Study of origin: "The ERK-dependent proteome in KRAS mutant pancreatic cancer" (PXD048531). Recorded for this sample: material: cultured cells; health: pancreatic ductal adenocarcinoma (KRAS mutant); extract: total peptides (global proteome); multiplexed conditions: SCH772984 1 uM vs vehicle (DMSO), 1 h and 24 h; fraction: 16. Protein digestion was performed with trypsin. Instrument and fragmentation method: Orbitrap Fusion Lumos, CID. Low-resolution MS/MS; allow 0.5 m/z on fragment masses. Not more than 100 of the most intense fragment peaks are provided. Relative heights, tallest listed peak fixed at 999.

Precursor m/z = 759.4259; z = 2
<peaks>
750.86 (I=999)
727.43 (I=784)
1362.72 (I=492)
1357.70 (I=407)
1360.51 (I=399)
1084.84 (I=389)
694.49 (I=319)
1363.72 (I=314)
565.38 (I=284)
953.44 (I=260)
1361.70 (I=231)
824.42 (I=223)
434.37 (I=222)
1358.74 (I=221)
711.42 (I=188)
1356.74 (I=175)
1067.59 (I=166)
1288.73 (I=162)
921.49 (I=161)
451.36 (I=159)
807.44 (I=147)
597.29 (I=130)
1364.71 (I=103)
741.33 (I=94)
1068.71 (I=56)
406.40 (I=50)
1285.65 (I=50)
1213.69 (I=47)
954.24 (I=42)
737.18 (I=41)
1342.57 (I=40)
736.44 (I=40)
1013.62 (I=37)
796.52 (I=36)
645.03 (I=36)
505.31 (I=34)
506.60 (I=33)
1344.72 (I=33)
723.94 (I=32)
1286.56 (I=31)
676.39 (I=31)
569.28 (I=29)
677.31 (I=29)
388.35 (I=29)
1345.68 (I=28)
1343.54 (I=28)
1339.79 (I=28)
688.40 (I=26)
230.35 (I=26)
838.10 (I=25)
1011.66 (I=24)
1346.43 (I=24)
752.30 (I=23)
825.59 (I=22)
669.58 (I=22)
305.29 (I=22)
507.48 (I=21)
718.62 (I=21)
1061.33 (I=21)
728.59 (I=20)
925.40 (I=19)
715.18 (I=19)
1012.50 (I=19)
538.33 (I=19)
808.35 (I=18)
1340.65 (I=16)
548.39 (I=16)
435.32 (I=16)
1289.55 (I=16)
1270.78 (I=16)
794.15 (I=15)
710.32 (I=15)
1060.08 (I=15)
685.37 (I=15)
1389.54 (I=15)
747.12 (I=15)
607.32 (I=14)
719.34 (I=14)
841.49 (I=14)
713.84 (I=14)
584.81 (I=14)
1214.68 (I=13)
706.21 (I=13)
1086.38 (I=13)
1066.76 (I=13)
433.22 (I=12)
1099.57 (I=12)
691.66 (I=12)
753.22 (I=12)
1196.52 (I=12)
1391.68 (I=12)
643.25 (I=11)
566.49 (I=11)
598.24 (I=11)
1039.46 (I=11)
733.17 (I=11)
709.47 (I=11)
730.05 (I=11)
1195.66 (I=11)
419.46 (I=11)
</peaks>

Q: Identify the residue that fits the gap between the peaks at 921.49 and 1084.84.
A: The gap amounts to 163.35; the matching residue is tyrosine (Y) at residue mass 163.06.

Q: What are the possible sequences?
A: [TMTpro]-EYNIENK[TMTpro], confident, 99%

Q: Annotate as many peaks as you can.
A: 406.40 a1+; 434.37 b1+; 435.32 b1+ isotope; 451.36 y1+; 565.38 y2+; 566.49 y2+ isotope; 569.28 a2+; 597.29 b2+; 598.24 b2+ isotope; 676.39 y3-H2O+; 694.49 y3+; 711.42 b3+; 750.86 p-H2O++; 796.52 a4+; 807.44 y4+ or b4-NH3+; 824.42 b4+; 825.59 b4+ isotope; 921.49 y5+; 953.44 b5+; 954.24 b5+ isotope; 1067.59 b6+; 1068.71 b6+ isotope; 1084.84 y6+

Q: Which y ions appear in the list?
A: y1, y2, y3, y5 and y6.